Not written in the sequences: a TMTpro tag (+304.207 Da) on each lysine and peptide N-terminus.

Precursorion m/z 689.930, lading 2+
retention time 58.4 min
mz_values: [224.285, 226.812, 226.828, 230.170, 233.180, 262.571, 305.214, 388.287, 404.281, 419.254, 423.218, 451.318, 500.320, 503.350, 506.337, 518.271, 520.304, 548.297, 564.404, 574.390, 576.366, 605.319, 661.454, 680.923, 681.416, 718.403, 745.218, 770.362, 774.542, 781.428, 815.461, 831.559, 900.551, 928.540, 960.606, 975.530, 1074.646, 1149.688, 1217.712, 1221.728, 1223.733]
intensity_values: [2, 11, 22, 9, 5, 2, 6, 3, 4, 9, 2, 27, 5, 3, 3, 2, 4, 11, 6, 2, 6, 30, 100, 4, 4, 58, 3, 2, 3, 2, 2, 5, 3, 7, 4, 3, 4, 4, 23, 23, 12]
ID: NEGIPLK
Conf.: very high
Intensity explained: 64%
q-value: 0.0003
Protein: ABC transporter, periplasmic amino acid-binding protein (Bd2450, Q6MKE6)
Residues: 186-192
Protein's organism: Bdellovibrio bacteriovorus
Precursor neutral mass: 1377.845 Da
Residues whose order the peaks leave open: none
Fragment matches: 305.214 is cleaved tag, 419.254 is b1, 451.318 is y1, 520.304 is a2, 548.297 is b2, 564.404 is y2, 605.319 is b3, 661.454 is y3, 680.923 is parent-H2O^2, 681.416 is parent-NH3^2, 718.403 is b4, 774.542 is y4, 815.461 is b5, 831.559 is y5, 928.540 is b6, 960.606 is y6

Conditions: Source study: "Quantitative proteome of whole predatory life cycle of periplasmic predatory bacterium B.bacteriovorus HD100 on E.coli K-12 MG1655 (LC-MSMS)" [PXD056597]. Derived from Bdellovibrio bacteriovorus HD100. Experimental condition: strain: HD100 and K-12 MG1655; material: cell pellet; genotype: wild type; medium: Ca/HEPES buffer. The digestion used trypsin. Acquisition instrument: Orbitrap Fusion Lumos.